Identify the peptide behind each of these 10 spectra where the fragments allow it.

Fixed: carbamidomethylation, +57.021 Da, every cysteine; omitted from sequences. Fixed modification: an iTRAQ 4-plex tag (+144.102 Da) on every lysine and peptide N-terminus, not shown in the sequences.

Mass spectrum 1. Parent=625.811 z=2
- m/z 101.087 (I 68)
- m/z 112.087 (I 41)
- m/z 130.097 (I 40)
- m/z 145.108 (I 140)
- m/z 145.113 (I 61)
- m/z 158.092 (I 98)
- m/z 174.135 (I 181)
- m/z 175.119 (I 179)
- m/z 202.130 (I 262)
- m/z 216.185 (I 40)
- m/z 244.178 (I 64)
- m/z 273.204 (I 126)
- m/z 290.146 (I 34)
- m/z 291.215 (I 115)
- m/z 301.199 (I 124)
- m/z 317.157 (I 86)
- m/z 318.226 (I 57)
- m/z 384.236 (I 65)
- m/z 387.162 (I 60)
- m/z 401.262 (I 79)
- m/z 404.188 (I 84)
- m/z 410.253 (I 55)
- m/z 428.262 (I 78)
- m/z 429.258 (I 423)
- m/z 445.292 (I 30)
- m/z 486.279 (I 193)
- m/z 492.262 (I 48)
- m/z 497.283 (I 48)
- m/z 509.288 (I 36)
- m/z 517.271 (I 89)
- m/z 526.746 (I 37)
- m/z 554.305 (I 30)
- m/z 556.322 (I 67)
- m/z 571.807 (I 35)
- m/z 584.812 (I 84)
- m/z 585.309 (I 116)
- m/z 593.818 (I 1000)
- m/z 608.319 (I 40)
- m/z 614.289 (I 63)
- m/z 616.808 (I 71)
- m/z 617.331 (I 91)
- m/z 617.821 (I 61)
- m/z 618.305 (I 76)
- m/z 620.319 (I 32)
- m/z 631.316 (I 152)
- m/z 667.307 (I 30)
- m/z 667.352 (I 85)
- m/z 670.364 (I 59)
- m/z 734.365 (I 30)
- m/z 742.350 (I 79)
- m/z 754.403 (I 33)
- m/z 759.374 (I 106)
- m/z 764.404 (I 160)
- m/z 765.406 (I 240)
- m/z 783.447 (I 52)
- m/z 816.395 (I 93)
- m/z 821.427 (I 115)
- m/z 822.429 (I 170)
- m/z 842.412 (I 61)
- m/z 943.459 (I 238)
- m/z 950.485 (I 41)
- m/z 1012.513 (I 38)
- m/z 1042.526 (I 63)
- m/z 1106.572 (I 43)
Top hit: VTM(+15.99)QNLNDR (0.90)
Molecular formula: C47[13C]3H87N16[15N]O18S | Bonds covered: 7 of 8
Assignments: y1 175.119, y2 290.146, y3 404.188, y4 517.271, y5 631.316, y6 759.374, b1 244.178, b3 492.262, b4 620.319, b5 734.365, y1-NH3 158.092, y3-NH3 387.162, y5-NH3 614.289, y6-NH3 742.350, y7-CH4SO 842.412, y8-CH4SO 943.459, b3-CH4SO 428.262, b4-CH4SO 556.322, b5-CH4SO 670.364, b6-CH4SO 783.447, b8-CH4SO 1012.513, a1 216.185, prec-CH4SO(2+) 593.818, prec-H2O(2+) 616.808, R-NH3 immonium 112.087, intact tag 145.108

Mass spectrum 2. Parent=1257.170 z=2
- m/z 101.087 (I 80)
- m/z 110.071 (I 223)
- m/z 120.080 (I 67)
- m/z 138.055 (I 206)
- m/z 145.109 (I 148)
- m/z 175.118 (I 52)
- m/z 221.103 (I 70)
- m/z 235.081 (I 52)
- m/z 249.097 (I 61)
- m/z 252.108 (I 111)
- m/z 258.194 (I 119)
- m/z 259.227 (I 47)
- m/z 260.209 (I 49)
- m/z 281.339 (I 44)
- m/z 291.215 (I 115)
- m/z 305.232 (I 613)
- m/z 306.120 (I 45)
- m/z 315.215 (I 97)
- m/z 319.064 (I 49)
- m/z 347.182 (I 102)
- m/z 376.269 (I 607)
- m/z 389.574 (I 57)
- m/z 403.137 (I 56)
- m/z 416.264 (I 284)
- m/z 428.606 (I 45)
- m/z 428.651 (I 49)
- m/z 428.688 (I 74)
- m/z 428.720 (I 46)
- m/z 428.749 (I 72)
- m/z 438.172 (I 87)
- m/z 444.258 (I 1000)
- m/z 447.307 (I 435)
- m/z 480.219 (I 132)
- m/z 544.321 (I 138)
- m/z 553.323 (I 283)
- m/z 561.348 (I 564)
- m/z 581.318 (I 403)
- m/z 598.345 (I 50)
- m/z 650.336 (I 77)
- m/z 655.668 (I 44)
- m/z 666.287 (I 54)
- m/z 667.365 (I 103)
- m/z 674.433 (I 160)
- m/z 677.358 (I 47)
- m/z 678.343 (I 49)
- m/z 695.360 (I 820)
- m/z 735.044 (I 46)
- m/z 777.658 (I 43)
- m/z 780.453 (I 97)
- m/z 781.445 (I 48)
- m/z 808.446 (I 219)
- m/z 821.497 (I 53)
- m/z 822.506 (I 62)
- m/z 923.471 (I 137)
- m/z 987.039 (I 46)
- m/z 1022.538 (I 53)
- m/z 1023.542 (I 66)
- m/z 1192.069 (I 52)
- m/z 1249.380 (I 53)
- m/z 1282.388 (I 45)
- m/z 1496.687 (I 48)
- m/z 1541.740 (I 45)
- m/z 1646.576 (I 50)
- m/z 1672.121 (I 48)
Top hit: LGEHNIEVLEGNEQFINAAK (0.90)
Molecular formula: C105[13C]6H177N29[15N]2O35 | Bonds covered: 7 of 19
Assignments: y1 291.215, b1 258.194, b2 315.215, b3 444.258, b4 581.318, b5 695.360, b6 808.446, a3 416.264, a4 553.323, a5 667.365, a6 780.453, internal GEHN 438.172, H immonium 110.071, F immonium 120.080, intact tag 145.109

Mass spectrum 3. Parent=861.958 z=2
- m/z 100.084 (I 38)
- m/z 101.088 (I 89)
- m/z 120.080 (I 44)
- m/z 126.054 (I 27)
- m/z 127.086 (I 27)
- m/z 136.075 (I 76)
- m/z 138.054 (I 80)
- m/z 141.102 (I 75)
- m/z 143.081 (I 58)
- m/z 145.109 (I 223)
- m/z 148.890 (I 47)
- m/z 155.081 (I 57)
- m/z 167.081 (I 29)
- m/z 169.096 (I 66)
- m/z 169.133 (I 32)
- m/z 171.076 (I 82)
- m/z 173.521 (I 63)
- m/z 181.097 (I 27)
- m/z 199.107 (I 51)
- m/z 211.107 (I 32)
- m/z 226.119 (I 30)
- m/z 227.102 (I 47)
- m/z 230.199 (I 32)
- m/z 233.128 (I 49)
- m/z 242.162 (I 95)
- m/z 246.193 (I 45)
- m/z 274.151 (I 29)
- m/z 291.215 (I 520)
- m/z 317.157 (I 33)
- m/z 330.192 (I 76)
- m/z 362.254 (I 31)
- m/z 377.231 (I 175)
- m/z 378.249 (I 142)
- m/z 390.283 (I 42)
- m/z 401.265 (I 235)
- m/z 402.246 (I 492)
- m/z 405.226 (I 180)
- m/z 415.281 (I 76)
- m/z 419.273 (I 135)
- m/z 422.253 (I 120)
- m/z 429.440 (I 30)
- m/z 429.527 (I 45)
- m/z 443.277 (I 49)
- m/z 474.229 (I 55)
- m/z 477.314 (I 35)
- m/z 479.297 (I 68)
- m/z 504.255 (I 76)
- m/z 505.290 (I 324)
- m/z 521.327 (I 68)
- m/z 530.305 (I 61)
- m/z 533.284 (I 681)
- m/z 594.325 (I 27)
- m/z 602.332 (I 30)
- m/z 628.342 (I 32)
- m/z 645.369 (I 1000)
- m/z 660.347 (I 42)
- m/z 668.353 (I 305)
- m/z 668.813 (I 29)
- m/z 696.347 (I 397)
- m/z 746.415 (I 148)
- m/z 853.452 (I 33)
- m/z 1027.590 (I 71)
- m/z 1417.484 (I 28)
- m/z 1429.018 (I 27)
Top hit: PYQYPALTPEQK (0.90)
Molecular formula: C75[13C]6H123N17[15N]2O22 | Bonds covered: 8 of 11 | From protein: Fructose-bisphosphate aldolase A (ALDOA, P04075)
Assignments: y1 291.215, y2 419.273, y4 645.369, y5 746.415, y8 1027.590, b1 242.162, b2 405.226, b3 533.284, b4 696.347, y2-H2O 401.265, y2-NH3 402.246, y3-H2O 530.305, y4-NH3 628.342, a2 377.231, a3 505.290, a4 668.353, prec-NH3(2+) 853.452, internal PA-CO 141.102, internal PA 169.096, internal TP-H2O 181.097, internal TP 199.107, internal PE 227.102, Y immonium 136.075, intact tag 145.109

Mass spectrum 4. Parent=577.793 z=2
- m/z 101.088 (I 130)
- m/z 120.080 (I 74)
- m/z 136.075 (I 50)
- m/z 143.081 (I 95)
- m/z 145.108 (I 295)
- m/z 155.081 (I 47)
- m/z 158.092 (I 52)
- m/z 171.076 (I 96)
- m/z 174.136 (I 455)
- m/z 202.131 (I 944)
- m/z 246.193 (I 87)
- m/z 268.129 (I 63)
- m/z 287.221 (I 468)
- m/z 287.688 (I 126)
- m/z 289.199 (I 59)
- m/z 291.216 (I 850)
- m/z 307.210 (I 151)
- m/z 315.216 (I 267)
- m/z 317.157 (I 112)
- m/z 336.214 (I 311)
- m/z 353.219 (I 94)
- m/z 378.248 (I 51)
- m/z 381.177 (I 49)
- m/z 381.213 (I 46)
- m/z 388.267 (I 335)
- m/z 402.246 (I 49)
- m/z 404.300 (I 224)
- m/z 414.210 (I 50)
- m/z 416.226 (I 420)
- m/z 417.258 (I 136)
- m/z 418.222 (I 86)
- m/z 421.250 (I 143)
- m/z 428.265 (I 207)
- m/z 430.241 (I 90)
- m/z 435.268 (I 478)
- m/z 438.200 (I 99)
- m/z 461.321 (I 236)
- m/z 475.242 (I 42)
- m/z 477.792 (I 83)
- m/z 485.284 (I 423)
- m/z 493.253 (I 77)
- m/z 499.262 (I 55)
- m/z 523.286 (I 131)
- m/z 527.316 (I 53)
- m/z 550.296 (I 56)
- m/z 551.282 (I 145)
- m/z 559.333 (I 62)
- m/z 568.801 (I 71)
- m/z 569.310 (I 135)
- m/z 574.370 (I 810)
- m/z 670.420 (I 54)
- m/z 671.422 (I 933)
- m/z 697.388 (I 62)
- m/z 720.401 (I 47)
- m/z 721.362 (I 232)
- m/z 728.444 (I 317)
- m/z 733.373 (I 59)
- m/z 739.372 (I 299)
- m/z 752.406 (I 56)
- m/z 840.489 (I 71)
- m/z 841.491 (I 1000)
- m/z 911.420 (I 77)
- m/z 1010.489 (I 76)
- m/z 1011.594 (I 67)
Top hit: VGDYGSLSGR (0.60) / anything else (0.40)
Assignments: y7 739.372, y9 911.420, b3 416.226, y1-NH3 158.092, y7-H2O 721.362, prec-H2O(2+) 568.801, Y immonium 136.075, intact tag 145.108

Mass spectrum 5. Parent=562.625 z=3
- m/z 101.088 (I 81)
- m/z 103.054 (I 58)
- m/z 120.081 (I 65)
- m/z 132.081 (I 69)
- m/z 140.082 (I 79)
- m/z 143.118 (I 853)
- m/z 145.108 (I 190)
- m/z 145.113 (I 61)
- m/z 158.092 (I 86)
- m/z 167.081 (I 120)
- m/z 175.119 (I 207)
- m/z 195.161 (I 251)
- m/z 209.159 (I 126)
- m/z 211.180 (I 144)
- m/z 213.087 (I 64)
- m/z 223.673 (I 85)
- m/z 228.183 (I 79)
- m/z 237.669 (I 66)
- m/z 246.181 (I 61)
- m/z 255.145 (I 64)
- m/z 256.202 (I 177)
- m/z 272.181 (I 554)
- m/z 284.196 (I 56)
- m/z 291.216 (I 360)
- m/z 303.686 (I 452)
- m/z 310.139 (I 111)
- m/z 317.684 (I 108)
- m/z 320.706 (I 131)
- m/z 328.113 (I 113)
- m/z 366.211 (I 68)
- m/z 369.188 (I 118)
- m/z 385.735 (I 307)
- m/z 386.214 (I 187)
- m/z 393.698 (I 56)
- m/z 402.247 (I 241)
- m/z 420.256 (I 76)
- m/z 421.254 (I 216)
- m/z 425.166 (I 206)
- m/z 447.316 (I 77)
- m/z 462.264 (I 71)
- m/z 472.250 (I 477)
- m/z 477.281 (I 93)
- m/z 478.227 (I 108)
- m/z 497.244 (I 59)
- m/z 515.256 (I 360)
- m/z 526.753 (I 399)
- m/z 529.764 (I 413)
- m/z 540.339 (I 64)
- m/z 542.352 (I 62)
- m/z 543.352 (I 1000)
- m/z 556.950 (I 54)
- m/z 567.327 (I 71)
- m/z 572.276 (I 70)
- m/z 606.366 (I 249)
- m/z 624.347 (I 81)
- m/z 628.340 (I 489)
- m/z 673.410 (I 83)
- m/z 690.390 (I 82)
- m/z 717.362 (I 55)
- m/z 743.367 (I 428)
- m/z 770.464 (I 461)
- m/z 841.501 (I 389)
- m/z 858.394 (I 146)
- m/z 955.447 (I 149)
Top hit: KGCPPDDIENPR (0.99)
Molecular formula: C65[13C]6H116N20[15N]2O23S | Bonds covered: 10 of 11 | From protein: Integrin beta-1 (ITGB1, P05556)
Assignments: y1 175.119, y3 386.214, y4 515.256, y5 628.340, y6 743.367, y7 858.394, y8 955.447, y8(2+) 478.227, y9(2+) 526.753, b1(2+) 209.159, b2(2+) 237.669, b3(2+) 317.684, b4(2+) 366.211, b6(2+) 472.250, b7(2+) 529.764, y1-NH3 158.092, y2-NH3 255.145, y3-NH3 369.188, y4-H2O 497.244, a3 606.366, prec-NH3(3+) 556.950, internal PPD 310.139, internal PDD 328.113, internal PPDD 425.166, intact tag 145.108

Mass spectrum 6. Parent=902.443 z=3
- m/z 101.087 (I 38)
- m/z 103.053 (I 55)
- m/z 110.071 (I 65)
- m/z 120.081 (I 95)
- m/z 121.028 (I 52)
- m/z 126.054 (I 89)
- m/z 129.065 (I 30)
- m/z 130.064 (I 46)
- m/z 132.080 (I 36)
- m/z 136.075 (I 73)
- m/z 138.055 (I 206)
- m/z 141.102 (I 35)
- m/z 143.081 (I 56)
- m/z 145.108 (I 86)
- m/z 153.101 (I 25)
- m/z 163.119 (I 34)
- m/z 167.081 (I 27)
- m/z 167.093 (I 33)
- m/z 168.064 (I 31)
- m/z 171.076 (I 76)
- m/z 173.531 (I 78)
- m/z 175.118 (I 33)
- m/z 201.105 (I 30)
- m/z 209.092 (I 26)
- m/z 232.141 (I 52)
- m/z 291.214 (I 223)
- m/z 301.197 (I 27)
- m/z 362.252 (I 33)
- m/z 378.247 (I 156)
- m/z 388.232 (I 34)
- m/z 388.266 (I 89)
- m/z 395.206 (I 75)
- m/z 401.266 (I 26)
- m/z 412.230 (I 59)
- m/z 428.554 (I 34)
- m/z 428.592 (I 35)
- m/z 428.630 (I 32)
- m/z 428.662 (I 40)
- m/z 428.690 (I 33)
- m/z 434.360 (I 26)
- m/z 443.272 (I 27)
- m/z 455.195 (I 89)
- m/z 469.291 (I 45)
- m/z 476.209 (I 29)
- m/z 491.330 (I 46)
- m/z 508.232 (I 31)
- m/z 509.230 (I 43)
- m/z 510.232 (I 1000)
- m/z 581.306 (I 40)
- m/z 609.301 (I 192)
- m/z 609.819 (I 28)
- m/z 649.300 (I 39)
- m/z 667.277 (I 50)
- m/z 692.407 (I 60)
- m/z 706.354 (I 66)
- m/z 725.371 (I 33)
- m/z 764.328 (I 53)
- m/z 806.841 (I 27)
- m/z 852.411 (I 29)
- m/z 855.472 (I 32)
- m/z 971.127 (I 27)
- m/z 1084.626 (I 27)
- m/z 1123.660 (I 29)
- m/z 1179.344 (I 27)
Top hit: SYDVPPPPMEPDHPFYSNISK (0.99)
Molecular formula: C119[13C]6H181N27[15N]2O36S | Bonds covered: 10 of 20
Assignments: y1 291.214, y2 378.247, y3 491.330, y5 692.407, y6 855.472, b1 232.141, b2 395.206, b3 510.232, b4 609.301, b5 706.354, y9-H2O(2+) 609.819, a4 581.306, internal PPME 455.195, internal PPPPME 649.300, internal PPMEPD 667.277, H immonium 110.071, F immonium 120.081, Y immonium 136.075, intact tag 145.108

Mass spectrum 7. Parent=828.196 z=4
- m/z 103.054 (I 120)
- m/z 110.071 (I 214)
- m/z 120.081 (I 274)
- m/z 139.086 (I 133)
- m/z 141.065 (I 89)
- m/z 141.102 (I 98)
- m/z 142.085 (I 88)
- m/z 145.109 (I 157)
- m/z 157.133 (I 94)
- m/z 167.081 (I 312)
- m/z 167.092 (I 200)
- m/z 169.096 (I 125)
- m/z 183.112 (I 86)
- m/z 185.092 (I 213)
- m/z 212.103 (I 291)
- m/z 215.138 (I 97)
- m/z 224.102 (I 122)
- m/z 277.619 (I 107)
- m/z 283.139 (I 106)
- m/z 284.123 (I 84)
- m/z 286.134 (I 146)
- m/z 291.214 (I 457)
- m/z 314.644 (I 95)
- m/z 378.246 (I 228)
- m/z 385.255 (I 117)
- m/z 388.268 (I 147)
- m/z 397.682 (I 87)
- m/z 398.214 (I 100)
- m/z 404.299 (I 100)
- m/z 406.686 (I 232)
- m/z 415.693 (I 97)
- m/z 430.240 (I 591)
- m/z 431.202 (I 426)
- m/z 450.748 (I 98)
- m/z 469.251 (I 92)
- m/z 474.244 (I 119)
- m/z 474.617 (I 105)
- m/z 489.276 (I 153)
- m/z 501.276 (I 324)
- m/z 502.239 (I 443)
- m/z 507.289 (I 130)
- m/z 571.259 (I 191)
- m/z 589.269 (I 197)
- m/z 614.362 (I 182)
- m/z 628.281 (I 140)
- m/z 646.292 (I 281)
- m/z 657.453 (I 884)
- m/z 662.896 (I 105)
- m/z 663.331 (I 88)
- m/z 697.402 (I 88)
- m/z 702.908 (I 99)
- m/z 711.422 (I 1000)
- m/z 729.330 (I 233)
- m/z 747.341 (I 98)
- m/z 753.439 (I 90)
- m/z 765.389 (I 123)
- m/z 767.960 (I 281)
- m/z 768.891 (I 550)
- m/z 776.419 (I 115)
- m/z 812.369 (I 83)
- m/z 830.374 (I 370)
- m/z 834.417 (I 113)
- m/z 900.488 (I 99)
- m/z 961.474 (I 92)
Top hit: DGNASGTTLLEALDCILPPTRPTDKPLR (0.90)
Molecular formula: C137[13C]6H241N39[15N]2O46S | Bonds covered: 11 of 27
Assignments: y3 385.255, y4 657.453, y10(2+) 662.896, y11(2+) 711.422, y11(3+) 474.617, y12(2+) 767.960, b3 431.202, b4 502.239, b5 589.269, b6 646.292, b7 747.341, b9 961.474, y11-NH3(2+) 702.908, b5-H2O 571.259, b6-H2O 628.281, b7-H2O 729.330, b8-H2O 830.374, a4 474.244, internal TL 215.138, internal TDK 489.276, intact tag 145.109

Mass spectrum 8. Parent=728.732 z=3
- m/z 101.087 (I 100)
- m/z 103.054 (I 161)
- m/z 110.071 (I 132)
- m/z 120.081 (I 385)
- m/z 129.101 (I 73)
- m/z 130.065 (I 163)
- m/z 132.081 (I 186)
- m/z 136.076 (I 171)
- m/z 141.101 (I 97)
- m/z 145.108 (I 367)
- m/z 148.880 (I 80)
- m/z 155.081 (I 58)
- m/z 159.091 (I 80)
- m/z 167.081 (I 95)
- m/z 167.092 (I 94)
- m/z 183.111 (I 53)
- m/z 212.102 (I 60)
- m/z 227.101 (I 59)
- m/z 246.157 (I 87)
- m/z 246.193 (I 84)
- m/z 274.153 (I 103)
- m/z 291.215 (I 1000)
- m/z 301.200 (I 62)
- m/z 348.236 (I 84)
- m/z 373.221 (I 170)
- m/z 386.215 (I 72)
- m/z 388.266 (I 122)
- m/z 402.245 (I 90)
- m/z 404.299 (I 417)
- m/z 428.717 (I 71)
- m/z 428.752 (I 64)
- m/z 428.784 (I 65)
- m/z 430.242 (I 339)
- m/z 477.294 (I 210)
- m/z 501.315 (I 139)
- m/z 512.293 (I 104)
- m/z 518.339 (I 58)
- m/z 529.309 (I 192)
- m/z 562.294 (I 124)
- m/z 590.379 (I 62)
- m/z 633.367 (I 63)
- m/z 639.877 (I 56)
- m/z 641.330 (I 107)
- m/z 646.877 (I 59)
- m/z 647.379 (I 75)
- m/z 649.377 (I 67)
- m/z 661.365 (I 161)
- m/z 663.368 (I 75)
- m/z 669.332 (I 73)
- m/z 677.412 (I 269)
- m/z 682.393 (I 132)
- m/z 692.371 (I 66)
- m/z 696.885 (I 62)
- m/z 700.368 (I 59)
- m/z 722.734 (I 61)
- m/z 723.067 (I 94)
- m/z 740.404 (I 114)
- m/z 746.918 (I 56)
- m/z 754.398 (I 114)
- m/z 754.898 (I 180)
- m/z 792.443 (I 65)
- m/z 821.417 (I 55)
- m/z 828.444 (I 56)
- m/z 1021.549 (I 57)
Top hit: EVGVYEALKDDSWLK (0.99)
Molecular formula: C92[13C]9H158N21[15N]3O29 | Bonds covered: 12 of 14 | From protein: Malate dehydrogenase, cytoplasmic (MDH1, P40925)
Assignments: y1 291.215, y2 404.299, y3 590.379, y4 677.412, y5 792.443, y8(2+) 646.877, y9(2+) 682.393, y10(2+) 746.918, y11(2+) 828.444, b1 274.153, b2 373.221, b3 430.242, b4 529.309, b5 692.371, b6 821.417, b10(2+) 696.885, b11(2+) 754.398, a1 246.157, a3 402.245, a4 501.315, prec-H2O(3+) 722.734, prec-NH3(3+) 723.067, Y immonium 136.076, W immonium 159.091, intact tag 145.108, y8(2+) isotope 647.379, b11(2+) isotope 754.898

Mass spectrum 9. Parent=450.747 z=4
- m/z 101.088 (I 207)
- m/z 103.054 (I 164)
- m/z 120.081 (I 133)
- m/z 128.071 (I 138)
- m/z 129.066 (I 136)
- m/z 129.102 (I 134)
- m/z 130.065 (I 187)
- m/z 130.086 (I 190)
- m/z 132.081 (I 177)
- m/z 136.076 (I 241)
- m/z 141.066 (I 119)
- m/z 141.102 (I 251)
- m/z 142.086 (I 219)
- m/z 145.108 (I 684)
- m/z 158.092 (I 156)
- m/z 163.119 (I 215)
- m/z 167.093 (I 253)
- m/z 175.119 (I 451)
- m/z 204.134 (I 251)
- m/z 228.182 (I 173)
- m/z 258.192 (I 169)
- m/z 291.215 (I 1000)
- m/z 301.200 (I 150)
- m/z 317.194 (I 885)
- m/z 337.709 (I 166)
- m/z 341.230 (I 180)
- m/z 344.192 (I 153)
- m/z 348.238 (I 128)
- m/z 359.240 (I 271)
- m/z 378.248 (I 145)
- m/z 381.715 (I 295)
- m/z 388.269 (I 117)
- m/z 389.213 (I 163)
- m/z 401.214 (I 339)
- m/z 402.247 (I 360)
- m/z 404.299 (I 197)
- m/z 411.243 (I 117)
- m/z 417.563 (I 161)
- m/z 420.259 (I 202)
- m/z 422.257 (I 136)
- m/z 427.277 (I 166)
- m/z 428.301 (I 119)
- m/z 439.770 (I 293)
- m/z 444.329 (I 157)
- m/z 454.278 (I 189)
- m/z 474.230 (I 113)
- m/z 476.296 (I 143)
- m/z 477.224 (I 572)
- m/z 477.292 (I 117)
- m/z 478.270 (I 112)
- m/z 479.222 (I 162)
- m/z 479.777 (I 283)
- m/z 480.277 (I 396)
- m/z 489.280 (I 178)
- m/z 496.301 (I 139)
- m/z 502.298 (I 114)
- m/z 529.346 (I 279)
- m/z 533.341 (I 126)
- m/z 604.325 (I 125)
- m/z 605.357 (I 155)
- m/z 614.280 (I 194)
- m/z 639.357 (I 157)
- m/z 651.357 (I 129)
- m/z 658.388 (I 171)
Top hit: TKDELTPLHCAAR (0.90)
Molecular formula: C71[13C]6H130N22[15N]2O23S | Bonds covered: 5 of 12 | From protein: Ankyrin-1 (ANK1, P16157)
Assignments: y1 175.119, y3 317.194, y4 477.224, y5 614.280, b4(2+) 381.715, y1-NH3 158.092, b6-H2O(2+) 479.777, intact tag 145.108

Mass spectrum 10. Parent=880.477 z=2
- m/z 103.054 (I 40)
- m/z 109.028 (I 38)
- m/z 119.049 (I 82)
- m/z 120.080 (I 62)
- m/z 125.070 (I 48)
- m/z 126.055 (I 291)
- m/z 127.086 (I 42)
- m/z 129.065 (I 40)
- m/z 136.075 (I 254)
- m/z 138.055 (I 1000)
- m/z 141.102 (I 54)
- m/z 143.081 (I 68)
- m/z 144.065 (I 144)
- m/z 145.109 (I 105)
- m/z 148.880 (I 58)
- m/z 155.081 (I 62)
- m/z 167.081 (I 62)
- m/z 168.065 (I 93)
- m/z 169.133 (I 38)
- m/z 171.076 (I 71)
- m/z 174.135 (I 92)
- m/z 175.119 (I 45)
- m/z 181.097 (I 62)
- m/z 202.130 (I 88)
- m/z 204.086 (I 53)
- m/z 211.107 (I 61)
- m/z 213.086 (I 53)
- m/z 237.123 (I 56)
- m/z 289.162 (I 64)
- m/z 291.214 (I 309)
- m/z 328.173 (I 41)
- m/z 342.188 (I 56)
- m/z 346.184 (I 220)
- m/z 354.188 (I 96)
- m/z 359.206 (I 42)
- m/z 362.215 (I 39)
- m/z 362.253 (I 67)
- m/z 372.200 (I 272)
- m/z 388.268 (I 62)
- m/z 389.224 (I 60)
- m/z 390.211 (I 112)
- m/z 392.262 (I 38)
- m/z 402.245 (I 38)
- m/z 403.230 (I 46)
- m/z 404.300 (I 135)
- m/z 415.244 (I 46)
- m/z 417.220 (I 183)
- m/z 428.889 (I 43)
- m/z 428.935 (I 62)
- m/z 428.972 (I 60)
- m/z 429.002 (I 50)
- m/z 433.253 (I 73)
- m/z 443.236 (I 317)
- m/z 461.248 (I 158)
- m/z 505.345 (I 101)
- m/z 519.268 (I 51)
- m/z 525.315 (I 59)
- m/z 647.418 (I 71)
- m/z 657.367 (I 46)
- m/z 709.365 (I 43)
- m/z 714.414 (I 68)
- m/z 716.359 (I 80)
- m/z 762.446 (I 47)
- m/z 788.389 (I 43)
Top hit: GSTAPVGGGAFPTIVER (0.99)
Molecular formula: C75[13C]3H126N21[15N]O24 | Bonds covered: 8 of 16 | From protein: Protein disulfide-isomerase A6 (PDIA6, Q15084)
Assignments: y1 175.119, y3 403.230, y6 714.414, b1 202.130, b2 289.162, b3 390.211, b4 461.248, b6 657.367, b3-H2O 372.200, b4-H2O 443.236, a1 174.135, a3 362.215, a4 433.253, F immonium 120.080, intact tag 145.109

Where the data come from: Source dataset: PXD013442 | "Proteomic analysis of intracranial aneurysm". Species sampled: Homo sapiens. Pooled tissue disrupted in liquid nitrogen, lysed in 0.5% SDS/100 mM TEAB, BCA assay; serum pooled and depleted with MARS-14 column; iTRAQ labelling; LC-MS/MS on LTQ Orbitrap. Sample details: material: brain vessel tissue; groups in itraq mix: control and three intracranial aneurysm subgroups (pooled). The peptides result from digestion with trypsin. The spectra come from LTQ Orbitrap, and fragmentation was by HCD.